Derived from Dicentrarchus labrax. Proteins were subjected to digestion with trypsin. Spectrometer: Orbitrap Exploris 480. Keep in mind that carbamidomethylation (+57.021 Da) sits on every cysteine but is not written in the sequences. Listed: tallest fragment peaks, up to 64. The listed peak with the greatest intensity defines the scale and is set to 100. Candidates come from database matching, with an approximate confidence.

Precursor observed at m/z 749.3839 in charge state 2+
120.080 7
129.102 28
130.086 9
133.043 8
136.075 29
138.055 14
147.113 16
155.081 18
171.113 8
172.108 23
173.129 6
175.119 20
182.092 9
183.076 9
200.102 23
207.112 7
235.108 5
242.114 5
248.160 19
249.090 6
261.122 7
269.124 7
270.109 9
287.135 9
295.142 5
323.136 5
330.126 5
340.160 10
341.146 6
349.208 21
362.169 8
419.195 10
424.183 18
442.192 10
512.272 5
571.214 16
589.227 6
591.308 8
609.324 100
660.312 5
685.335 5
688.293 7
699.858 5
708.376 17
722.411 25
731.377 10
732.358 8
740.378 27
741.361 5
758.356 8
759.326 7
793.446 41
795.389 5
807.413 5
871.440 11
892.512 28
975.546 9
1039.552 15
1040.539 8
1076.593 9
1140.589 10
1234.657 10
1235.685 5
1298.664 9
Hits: {"QASATM(+15.99)VALPYTTK": "almost certain"}
Modifications: oxidation on M6 | Calculated mass: 1496.7545 Da | Share of listed intensity explained: 73% | Observed mass: 1496.753 Da | Order not fixed by the main ion series: Q1-A2
Labelled peaks: {"y1-H2O": 129.102, "y1-NH3": 130.086, "imm Y": 136.075, "y1": 147.113, "int VA": 171.113, "a2": 172.108, "b2-H2O": 182.092, "b2-NH3": 183.076, "b2": 200.102, "y2": 248.160, "int TM(+15.99)": 249.090, "int PY": 261.122, "b3-H2O": 269.124, "b3-NH3": 270.109, "b3": 287.135, "b4-H2O": 340.160, "b4-NH3": 341.146, "y3": 349.208, "int PYT": 362.169, "int ATM(+15.99)V": 419.195, "b5-NH3": 442.192, "y4": 512.272, "b6-NH3": 589.227, "y5-H2O": 591.308, "y5": 609.324, "b7-NH3": 688.293, "y6": 722.411, "prec-H2O^2": 740.378, "b8-H2O": 758.356, "b8-NH3": 759.326, "y7": 793.446, "b9-H2O": 871.440, "y8": 892.512, "y9-CH4SO": 975.546, "y9": 1039.552, "y10-CH4SO": 1076.593, "y10": 1140.589, "y12": 1298.664}